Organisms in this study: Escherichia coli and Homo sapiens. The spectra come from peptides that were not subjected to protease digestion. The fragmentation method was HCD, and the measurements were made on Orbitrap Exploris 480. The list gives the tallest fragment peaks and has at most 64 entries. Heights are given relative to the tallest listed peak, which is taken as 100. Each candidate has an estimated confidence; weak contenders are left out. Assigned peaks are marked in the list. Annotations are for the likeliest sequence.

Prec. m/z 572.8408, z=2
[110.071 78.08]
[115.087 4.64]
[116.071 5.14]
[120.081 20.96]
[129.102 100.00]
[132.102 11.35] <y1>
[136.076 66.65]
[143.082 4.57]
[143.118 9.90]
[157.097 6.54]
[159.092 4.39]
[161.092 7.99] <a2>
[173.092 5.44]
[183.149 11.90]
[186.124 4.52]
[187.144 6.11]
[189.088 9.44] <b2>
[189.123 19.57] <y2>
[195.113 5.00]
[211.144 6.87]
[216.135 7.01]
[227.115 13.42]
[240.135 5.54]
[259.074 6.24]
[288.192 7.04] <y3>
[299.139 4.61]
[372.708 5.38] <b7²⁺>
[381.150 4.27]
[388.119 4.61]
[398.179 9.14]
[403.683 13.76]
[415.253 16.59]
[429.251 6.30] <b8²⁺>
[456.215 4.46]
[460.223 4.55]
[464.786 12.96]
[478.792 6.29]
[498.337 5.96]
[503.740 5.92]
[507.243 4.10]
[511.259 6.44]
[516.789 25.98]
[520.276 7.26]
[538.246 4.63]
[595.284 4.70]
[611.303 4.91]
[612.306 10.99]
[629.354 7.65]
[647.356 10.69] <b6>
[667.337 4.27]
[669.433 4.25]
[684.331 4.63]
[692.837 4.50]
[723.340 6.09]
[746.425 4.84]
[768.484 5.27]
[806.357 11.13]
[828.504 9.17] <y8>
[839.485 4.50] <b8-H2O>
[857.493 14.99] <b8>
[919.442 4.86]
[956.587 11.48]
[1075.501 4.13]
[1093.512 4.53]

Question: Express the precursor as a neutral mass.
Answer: Neutral mass = 2 × (m/z − 1.00728) = 1143.667 Da.

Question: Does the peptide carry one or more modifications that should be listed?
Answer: No, none to report.

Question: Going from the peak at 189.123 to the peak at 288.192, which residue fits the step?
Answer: The separation is 99.069, consistent with valine (V) at residue mass 99.068.

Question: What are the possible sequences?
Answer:
1. STKAKMPIVGL (firm)
Likely co-fragmented peptide: HSRFYDLSSKYYQTIGNHA, 4+, precursor 572.53. Ions: y2 227.115, y4 398.179, b6 806.357, b7 919.442, b9 1093.512